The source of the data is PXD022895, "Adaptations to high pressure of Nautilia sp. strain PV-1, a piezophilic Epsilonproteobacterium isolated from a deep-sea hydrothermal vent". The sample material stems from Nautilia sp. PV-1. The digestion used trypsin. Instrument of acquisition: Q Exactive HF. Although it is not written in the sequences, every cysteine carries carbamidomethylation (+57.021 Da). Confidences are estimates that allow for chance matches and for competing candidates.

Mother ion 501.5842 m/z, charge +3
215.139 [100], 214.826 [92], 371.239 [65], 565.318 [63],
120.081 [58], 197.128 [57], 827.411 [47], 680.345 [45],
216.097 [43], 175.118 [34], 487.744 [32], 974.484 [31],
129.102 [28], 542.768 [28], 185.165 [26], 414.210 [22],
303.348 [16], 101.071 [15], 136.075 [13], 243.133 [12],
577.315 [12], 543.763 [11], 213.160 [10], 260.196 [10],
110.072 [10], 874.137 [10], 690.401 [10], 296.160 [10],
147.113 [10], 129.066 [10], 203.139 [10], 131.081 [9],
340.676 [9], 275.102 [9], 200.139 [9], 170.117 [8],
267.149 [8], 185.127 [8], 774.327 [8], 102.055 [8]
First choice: EIASQFFDGHPVR
ID confidence: 99%
Elemental formula: C68H99N19O20
Share of listed intensity explained: 69%
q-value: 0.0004
Source protein: Cell division protein FtsA (ftsA, B9L9R6)
Measured neutral mass: 1501.731 Da
Labelled peaks: 101.07 [imm(Q)], 102.06 [a1], 110.07 [imm(H)], 120.08 [imm(F)], 175.12 [y1], 185.13 [IA internal], 197.13 [PV internal], 215.14 [a2], 216.10 [SQ internal], 243.13 [b2], 296.16 [b3-H2O], 340.68 [y6²⁺], 371.24 [y3], 414.21 [y7²⁺], 487.74 [y8²⁺], 542.77 [y9-H2O²⁺], 565.32 [y5], 680.35 [y6], 827.41 [y7], 974.48 [y8]